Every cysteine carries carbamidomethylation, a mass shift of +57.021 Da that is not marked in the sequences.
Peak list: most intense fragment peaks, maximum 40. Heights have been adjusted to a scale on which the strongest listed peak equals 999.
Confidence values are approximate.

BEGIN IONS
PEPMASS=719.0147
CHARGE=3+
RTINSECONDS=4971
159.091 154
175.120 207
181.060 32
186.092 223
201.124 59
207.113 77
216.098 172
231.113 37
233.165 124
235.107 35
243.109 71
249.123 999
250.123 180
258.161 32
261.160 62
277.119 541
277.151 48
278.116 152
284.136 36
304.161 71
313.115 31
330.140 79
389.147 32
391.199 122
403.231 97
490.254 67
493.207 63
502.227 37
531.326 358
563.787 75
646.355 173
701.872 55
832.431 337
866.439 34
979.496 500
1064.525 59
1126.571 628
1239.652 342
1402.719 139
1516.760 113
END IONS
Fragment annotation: 175.120 is y1, 304.161 is y2, 403.231 is y3, 531.326 is y4, 646.355 is y5, 832.431 is y6, 979.496 is y7, 490.254 is y7 2+, 1126.571 is y8, 563.787 is y8 2+, 1239.652 is y9, 1402.719 is y10, 1516.760 is y11, 866.439 is y13 2+, 277.119 is b2, 493.207 is b4-H2O, 249.123 is a2, 207.113 is int(FS-CO), 216.098 is int(SQ), 233.165 is int(LF-CO), 235.107 is int(FS), 243.109 is int(QN), 261.160 is int(LF), 278.116 is int(NY), 330.140 is int(SQN), 391.199 is int(NYL), 159.091 is imm(W)
Proposed peptide: FEFSQNYLFFWDKVER
Estimated confidence: confident
Mods: none; Formula: C105H139N23O27; Calculated monoisotopic mass: 2154.0211 Da; Intensity explained: 87%; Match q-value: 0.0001; Source protein: Bleomycin hydrolase (DPMN_015176, A0A9D4ND52); Protein positions: 95-110; Organism: Dreissena polymorpha; Neutral mass: 2154.022 Da

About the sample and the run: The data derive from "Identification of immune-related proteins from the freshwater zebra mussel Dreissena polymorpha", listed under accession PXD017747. The sample analysed here came from Dreissena polymorpha. Cleaved with trypsin. The mass spectrometer was Q Exactive HF.